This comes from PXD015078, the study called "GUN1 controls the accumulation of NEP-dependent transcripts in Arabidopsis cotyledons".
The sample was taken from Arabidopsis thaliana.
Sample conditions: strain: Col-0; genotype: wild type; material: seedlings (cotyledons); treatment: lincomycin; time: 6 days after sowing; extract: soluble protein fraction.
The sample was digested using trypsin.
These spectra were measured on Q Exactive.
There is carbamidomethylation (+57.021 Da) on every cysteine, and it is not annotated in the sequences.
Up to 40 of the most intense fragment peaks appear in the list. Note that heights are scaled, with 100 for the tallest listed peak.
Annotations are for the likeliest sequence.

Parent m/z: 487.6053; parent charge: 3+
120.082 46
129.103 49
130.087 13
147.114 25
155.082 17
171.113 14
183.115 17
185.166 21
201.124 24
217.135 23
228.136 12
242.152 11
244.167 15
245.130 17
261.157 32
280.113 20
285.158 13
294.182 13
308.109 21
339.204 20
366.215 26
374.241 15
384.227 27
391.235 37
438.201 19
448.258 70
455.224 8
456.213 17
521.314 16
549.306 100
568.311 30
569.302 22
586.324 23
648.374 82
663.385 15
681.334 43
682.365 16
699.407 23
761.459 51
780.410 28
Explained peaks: y1 = 147.11 | y2 = 261.16 | y3 = 374.24 | y4 = 521.31 | y5 = 681.33 | y6 = 780.41 | b2 = 228.14 | b3 = 285.16 | b4 = 384.23 | b6 = 568.31 | y1-H2O = 129.10 | y1-NH3 = 130.09 | b4-H2O = 366.22 | b7-H2O = 663.39 | Imm-F = 120.08
Sequence: QVGVPSLVCFLNK
Assignment confidence: firm
Next best: -
Mods: only the fixed ones
Chemical formula: C66H109N17O18S
Theoretical neutral mass: 1459.7857 Da
Bond coverage: 10 of 12
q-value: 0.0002
Observed mass: 1459.794 Da